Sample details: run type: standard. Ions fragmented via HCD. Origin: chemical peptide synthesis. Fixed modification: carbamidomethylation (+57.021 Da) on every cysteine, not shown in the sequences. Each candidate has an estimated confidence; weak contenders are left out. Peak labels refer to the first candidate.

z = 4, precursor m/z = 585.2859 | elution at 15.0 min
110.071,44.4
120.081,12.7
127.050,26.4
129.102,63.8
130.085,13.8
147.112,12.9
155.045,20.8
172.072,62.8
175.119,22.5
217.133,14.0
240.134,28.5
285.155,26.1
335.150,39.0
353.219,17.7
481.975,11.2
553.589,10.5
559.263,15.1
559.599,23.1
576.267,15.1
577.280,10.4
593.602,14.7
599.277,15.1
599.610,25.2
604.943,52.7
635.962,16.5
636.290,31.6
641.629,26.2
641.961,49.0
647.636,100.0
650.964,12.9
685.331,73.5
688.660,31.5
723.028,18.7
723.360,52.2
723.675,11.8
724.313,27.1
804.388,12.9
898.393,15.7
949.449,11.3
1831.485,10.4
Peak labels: 175.119 y(1) +R; 335.150 y(2) +C; 724.313 y(5) +PYE; 559.263 y(13)+++; 604.943 y(14)+++ +H; 647.636 y(15)+++ +Q; 685.331 y(16)+++ +I; 723.028 y(17)+++ +L; 172.072 b(2) +GN; 285.155 b(3) +L; 155.045 b(2)-NH3; 110.071 imm. H; 559.599 y(13)+++ M+1
Suggested sequence: GNLIQHQRSHTGERPYECR
Match probability: 0.90
Modified residues: only the fixed ones | Chemical formula: C96H152N36O31S | Calculated mass: 2337.1145 Da | Share of listed intensity explained: 48% | Cleavages seen: 8 of 18 | Observed mass: 2337.114 Da | Order taken from the database: G1-N2, Q7-R14, P15-E17